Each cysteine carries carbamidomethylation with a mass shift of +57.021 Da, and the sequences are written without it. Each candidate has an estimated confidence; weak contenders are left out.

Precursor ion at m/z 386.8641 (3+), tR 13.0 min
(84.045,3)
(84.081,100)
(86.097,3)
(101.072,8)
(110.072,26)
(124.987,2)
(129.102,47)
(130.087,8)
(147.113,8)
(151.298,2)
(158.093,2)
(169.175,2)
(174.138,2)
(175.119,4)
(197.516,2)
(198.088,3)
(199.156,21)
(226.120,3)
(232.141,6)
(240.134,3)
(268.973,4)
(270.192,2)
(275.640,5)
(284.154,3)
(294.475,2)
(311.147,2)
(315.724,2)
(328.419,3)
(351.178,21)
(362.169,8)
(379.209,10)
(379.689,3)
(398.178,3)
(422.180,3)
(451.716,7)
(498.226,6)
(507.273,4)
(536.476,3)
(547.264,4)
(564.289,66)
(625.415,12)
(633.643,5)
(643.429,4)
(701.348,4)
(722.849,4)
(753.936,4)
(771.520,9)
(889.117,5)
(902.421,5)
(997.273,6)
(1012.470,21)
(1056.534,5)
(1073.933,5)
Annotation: imm K-17 at 84.081; y5 at 564.289; imm H at 110.072; y6^2+ at 351.178; y10-18 at 1012.470; y3 at 379.209; imm Q at 101.072; y9^2+ at 451.716; y2 at 232.141; y9 at 902.421; y6 at 701.348; y4 at 507.273; y1 at 175.119; y5-17 at 547.264; imm Q-17 at 84.045; y7^2+ at 379.689; b2-17 at 240.134; y1-17 at 158.093
ID: KQSGGHGQFGR
Confidence: 99%
Other candidates: none
PTMs: none | Formula: C48H75N19O15 | Intensity explained: 59% | Cleavages seen: 8 of 10 | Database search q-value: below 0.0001 | Precursor neutral mass: 1157.570 Da | Stretches of unproven order: K1-Q2, S3-G4

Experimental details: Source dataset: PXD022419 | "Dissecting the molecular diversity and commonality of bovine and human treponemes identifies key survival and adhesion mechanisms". Recorded for this sample: organism: Treponema phagedenis; material: cell pellet. Digestion: trypsin. The experiment used Q Exactive as its mass spectrometer.